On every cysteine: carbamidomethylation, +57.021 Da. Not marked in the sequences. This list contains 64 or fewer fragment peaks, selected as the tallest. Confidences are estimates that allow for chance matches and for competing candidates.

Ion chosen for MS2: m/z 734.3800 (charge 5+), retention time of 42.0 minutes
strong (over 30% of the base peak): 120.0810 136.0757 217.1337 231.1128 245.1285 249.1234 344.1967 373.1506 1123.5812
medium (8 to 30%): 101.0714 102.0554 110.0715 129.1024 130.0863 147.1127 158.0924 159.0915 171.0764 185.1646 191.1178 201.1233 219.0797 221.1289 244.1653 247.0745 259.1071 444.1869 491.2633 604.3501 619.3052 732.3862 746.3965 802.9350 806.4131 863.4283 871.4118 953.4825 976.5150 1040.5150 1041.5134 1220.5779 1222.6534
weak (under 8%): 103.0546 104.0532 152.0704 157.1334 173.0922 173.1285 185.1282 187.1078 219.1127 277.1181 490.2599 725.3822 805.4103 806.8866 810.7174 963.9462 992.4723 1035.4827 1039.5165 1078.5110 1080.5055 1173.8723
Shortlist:
1) GAMFLEAIPMSIPPEVKFN(+0.98)KPFVFLMIEQNTK, probability 65%
2) GAMFLEAIPMSIPPEVKFNKPFVFLMIEQNTK at M+1, probability 25%
Observed mass: 3666.864 Da
Fragment ions under the best match: a2 (101.0714); immonium E (102.0554); immonium M (104.0532); immonium F (120.0810); y1-H2O (129.1024); y1-NH3 (130.0863); y1 (147.1127); y3-NH3++ (173.0922); y3-H2O (344.1967); y4 (490.2599); int. PFVF (491.2633); int. PFVFL (604.3501); y5 (619.3052); y12-NH3++ (725.3822); y6 (732.3862); y7 (863.4283); y8 (976.5150); y9 (1123.5812); y10 (1222.6534)

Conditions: The origin of the sample is Homo sapiens. Recorded for this sample: material: blood plasma; clinical group: obesity; extract: undepleted plasma digest. MS/MS fragmentation: HCD.